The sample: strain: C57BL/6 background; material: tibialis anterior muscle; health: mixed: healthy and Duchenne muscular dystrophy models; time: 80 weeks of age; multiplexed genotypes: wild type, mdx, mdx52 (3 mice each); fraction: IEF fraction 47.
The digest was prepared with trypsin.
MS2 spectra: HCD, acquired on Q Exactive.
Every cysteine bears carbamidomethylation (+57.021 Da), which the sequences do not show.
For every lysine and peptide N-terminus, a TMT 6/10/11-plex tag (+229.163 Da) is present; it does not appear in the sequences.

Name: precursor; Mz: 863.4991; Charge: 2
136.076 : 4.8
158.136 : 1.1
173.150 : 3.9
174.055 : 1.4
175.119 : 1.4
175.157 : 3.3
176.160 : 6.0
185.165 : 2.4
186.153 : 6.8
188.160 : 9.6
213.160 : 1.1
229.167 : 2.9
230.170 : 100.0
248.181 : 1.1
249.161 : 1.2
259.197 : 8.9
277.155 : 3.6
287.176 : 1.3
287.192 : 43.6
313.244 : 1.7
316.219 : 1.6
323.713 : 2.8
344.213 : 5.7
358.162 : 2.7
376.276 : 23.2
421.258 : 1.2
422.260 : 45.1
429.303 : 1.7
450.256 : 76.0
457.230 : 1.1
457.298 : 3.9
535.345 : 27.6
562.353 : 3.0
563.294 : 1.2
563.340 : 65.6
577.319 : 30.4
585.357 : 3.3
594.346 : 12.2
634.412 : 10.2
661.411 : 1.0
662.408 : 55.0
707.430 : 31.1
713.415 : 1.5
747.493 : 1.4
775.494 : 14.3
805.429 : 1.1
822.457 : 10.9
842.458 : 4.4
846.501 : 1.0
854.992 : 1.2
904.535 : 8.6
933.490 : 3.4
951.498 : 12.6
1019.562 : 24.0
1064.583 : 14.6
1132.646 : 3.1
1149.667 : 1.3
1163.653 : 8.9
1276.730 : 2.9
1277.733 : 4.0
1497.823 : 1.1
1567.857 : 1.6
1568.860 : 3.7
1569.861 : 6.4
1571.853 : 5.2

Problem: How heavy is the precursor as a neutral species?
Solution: 1724.984 Da, i.e. (m/z − 1.00728) × 2.

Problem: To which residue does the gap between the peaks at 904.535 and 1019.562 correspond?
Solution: The gap amounts to 115.027; the matching residue is aspartate (D) at residue mass 115.027.

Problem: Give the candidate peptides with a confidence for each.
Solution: GYIVIEDLW(+31.99)K
Estimated confidence: probable
Other candidates: none close

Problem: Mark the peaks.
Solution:
y1: 376.276
y2: 594.346
y3: 707.430
y4: 822.457
y5: 951.498
y6: 1064.583
y7: 1163.653
y8: 1276.730
b1: 287.192
b2: 450.256
b3: 563.340
b4: 662.408
b5: 775.494
b6: 904.535
b7: 1019.562
b8: 1132.646
y2-NH3: 577.319
y4-NH3: 805.429
y5-H2O: 933.490
a1: 259.197
a2: 422.260
a3: 535.345
a4: 634.412
a5: 747.493
internal IV-CO: 185.165
internal IV: 213.160
internal YI-CO: 249.161
internal YI: 277.155
internal IED: 358.162
internal VIED: 457.230
imm(Y): 136.076
cleaved tag: 230.170
y8 isotope: 1277.733